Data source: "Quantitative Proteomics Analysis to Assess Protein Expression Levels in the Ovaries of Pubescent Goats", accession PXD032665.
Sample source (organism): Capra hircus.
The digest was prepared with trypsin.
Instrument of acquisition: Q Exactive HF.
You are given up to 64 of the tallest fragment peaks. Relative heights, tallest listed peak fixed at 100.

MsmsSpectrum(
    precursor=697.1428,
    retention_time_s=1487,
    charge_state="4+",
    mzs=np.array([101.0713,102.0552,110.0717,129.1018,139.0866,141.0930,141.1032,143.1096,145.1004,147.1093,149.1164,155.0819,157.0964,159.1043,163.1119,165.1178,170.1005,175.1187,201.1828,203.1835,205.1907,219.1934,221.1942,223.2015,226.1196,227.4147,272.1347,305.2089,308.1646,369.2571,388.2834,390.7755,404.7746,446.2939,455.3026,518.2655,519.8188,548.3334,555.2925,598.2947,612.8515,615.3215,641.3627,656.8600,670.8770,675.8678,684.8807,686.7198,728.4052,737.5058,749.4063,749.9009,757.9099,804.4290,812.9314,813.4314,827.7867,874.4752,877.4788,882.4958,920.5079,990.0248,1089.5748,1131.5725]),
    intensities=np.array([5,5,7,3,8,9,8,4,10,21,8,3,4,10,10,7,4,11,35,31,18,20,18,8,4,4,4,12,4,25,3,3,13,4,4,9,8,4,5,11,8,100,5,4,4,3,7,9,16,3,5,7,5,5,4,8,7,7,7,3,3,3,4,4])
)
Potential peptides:
1. (+304.21)-K(+304.21)ATEGEGSEQK(+304.21)IPGATNR (confidence 99%)
Calculated mass: 2784.5498 Da | Error: -2.8 ppm | Matched intensity: 47% | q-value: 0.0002 | Stretches of unproven order: G14-N17
What each peak is:
  101.0713 imm Q
  102.0552 imm E
  155.0819 internal PG
  175.1187 y1+
  226.1196 internal PGA
  272.1347 y2-NH3+
  308.1646 y6++
  369.2571 b1++
  404.7746 b2++
  446.2939 b3-H2O++
  455.3026 b3++
  518.2655 y5+
  519.8188 b4++
  548.3334 b5++
  598.2947 y6-NH3+
  612.8515 b6++
  615.3215 y6+
  641.3627 b7++
  675.8678 b8-H2O++
  684.8807 b8++
  686.7198 b11+++
  728.4052 y7+
  737.5058 b1+
  749.4063 b9++
  804.4290 b10-H2O++
  813.4314 b10++
  874.4752 y14++